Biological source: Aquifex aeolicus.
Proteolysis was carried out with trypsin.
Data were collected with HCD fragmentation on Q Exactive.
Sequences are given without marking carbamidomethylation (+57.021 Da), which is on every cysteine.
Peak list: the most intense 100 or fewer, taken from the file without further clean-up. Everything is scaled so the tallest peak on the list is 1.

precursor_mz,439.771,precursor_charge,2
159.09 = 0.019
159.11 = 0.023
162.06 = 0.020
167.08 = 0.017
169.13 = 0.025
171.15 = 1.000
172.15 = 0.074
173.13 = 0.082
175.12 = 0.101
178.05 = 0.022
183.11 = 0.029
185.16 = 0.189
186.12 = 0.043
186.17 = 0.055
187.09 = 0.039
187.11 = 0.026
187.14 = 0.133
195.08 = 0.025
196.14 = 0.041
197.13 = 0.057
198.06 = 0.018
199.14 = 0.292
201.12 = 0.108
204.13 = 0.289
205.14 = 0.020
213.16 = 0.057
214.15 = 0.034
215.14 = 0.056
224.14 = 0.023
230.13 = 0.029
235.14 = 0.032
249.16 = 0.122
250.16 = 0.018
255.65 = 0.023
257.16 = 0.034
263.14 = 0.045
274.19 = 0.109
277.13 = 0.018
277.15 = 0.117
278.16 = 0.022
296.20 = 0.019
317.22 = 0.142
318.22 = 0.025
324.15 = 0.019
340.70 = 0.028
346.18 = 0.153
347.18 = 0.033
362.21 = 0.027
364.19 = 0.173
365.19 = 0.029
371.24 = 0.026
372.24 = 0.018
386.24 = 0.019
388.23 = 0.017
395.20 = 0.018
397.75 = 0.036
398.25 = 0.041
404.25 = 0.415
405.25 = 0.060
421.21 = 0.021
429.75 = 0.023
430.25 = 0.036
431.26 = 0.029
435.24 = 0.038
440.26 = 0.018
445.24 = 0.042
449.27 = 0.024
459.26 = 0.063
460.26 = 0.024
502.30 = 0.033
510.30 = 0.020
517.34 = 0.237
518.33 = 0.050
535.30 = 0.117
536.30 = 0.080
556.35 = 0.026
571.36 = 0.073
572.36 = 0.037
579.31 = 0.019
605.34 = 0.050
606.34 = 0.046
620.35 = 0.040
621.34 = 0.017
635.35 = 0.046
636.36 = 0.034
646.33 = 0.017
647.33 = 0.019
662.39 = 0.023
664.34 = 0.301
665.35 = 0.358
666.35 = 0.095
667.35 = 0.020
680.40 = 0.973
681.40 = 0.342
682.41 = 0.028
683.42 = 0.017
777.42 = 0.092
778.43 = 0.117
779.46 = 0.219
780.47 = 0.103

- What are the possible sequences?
  VVYLSIGK
Chance of being right: 99%
Competing matches: none

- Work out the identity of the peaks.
  a2 = 171.15, y6 = 680.40, y4 = 404.25, y6+i = 681.40, b2 = 199.14, y2 = 204.13, y5 = 517.34, y7 = 779.46, int YLS = 364.19, int YLS-18 = 346.18, y3 = 317.22, int YL-28 = 249.16, int YL = 277.15, int LS = 201.12, y7+i = 780.47, int LS-28 = 173.13, a2+i = 172.15, y4+i = 405.25, int VY = 263.14, y2-18 = 186.12, int YLS-18+i = 347.18, int VY-28 = 235.14, int LS-18 = 183.11, int YLS+i = 365.19, y6(2+) = 340.70, y6+2i = 682.41, b3 = 362.21, y2-17 = 187.11, y3+i = 318.22, y6-18 = 662.39, int YL+i = 278.16, y2+i = 205.14, y4-18 = 386.24, int YL-28+i = 250.16

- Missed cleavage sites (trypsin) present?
  Missed sites: 0.

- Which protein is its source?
  Probable DNA ligase (lig, O67398), residues 41 to 48.

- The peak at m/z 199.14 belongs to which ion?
  m/z 199.14 = b2; the first 2 residues (VV), charge 1+.